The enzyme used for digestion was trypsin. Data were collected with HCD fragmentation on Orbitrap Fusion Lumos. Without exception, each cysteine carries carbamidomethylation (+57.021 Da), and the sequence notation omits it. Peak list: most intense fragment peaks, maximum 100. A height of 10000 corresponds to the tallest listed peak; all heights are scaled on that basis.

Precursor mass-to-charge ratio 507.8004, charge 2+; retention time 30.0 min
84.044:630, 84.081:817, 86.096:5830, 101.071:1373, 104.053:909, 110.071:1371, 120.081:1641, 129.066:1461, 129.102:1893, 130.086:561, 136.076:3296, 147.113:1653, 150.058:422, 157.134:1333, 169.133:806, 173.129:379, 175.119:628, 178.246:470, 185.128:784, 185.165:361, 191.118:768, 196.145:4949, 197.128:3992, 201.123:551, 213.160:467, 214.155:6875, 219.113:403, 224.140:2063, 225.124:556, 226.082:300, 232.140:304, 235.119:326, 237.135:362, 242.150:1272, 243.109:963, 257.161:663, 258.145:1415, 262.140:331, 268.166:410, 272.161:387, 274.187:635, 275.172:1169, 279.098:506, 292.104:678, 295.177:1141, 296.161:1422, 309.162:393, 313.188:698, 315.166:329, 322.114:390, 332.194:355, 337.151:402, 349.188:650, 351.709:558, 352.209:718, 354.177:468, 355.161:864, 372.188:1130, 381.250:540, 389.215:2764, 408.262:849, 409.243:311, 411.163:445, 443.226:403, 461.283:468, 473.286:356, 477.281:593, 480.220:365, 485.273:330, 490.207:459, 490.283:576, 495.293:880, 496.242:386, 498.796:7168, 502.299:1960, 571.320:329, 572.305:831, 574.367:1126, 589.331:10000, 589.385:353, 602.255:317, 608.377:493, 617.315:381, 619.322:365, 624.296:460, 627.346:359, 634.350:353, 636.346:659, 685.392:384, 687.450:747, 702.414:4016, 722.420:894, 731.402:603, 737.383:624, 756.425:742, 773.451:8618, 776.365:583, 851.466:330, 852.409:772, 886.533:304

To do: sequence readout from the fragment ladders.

Given a precursor m/z of 507.8004 and a charge of 2+, the neutral mass equals 1013.586 Da.

The y ladder begins at 19.018 (water plus a proton) and is read from the C-terminus:
y1 147.113: +128.095 = K
y2 275.172: +128.059 = Q
y3 389.215: +114.043 = N
y4 502.299: +113.084 = L/I
y5 589.331: +87.032 = S
y6 702.414: +113.083 = L/I
y7 773.451: +71.037 = A
y8 886.533: +113.082 = L/I
Gap from the last y ion to MH+: 128.06 = Q

Start at 1.007 (a proton) and follow the b series from the N-terminus:
b2 242.150: +241.143 = a gap (could be L/I + Q, in either order)
b3 313.188: +71.038 = A

Peptide matched to the spectrum: QIALSLNQK, computed mass 1013.587 Da. The masses do not tell L from I, so that choice is not read from the ladders.

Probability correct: 99%
Fragment ions: 84.044 [immonium Q-NH3], 84.081 [immonium K-NH3], 86.096 [immonium L/I], 101.071 [a1], 129.102 [y1-H2O], 130.086 [y1-NH3], 147.113 [y1], 157.134 [internal IA-CO], 173.129 [internal LS-CO], 185.128 [internal IA], 201.123 [internal LS], 214.155 [a2], 224.140 [b2-H2O], 225.124 [b2-NH3], 242.150 [b2], 243.109 [internal NQ], 257.161 [y2-H2O], 258.145 [y2-NH3], 272.161 [internal ALS], 275.172 [y2], 295.177 [b3-H2O], 296.161 [b3-NH3], 313.188 [b3], 315.166 [internal SLN], 351.709 [y6²⁺], 372.188 [y3-NH3], 389.215 [y3], 408.262 [b4-H2O], 409.243 [b4-NH3], 443.226 [internal SLNQ], 485.273 [y4-NH3], 495.293 [b5-H2O], 498.796 [prec-H2O²⁺], 502.299 [y4], 571.320 [y5-H2O], 572.305 [y5-NH3], 589.331 [y5], 608.377 [b6-H2O], 685.392 [y6-NH3], 702.414 [y6], 722.420 [b7-H2O], 756.425 [y7-NH3], 773.451 [y7], 851.466 [b8-NH3], 886.533 [y8]